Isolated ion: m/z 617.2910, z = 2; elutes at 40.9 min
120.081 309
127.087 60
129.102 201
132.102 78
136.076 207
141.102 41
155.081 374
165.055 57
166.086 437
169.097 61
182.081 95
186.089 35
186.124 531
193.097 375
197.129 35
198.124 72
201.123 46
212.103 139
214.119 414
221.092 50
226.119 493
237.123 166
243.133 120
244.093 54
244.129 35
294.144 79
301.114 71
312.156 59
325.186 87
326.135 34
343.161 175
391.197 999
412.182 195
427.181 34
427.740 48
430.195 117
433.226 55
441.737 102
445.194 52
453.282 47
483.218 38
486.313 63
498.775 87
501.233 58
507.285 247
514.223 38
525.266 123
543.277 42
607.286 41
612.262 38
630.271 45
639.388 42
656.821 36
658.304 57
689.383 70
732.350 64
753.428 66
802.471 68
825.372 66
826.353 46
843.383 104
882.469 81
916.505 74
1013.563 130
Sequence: NVESIDGQPGAF [very high]
Mass error: +0.1 ppm; Matched intensity: 61%; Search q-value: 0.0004; Protein match: Large ribosomal subunit protein uL18 (RPL5, P46777); Measured neutral mass: 1232.567 Da; Order not shown by the fragments: N1-V2, G7-Q8
Fragment assignments: 166.086 [y1], 237.123 [y2], 294.144 [y3], 391.197 [y4], 214.119 [b2], 343.161 [b3], 430.195 [b4], 543.277 [b5], 658.304 [b6], 843.383 [b8], 326.135 [b3-NH3], 412.182 [b4-H2O], 525.266 [b5-H2O], 825.372 [b8-H2O], 826.353 [b8-NH3], 186.124 [a2], 127.087 [int. PG-CO], 155.081 [int. PG], 186.089 [int. GQ], 198.124 [int. QP-CO], 201.123 [int. SI], 226.119 [int. QP], 301.114 [int. DGQ], 445.194 [int. ESID], 120.081 [Imm-F]

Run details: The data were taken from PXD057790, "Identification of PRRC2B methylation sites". The sample under study is from Homo sapiens. Conditions of this sample: strain: HEK 293T; extract: chymotrypsin digest. The protease used was chymotrypsin. Instrument: Q Exactive (fragmentation by HCD).